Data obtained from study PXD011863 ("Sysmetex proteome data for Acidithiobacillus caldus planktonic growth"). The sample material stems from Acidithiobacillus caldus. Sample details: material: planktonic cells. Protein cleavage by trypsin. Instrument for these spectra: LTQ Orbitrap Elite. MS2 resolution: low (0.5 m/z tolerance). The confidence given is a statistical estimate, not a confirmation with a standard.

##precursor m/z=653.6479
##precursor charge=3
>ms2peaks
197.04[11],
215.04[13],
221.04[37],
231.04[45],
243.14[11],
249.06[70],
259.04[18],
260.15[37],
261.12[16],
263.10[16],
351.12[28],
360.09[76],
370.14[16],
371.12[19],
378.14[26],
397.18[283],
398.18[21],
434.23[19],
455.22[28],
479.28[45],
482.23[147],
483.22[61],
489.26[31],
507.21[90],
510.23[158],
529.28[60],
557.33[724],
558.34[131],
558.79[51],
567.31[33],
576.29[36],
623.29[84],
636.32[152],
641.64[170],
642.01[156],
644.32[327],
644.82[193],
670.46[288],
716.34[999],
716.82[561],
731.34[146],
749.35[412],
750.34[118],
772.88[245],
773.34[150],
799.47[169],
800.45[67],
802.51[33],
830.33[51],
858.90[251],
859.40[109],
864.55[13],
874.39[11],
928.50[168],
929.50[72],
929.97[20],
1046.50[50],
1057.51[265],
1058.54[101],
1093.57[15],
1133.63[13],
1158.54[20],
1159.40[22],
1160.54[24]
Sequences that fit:
  ELGDLGEEGAGEADELARK (confidence 0.90)
Modifications: none | Mass error: -0.5 ppm | Intensity explained: 39% | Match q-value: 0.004 | Protein: Lon protease (lon, A0A1E7YVH2) | Protein positions: 249-267 | Observed mass: 1957.922 Da | Residues whose order the peaks leave open: E1-L2, G6-E7, G9-E12, D14-K19
Explained peaks: 731.34 -> y6, 802.51 -> y7, 558.79 -> y11++, 623.29 -> y12++, 716.34 -> y14++, 772.88 -> y15++, 830.33 -> y16++, 858.90 -> y17++, 243.14 -> b2, 397.18 -> b4-H2O, 510.23 -> b5-H2O, 557.33 -> a6, 398.18 -> b4-H2O isotope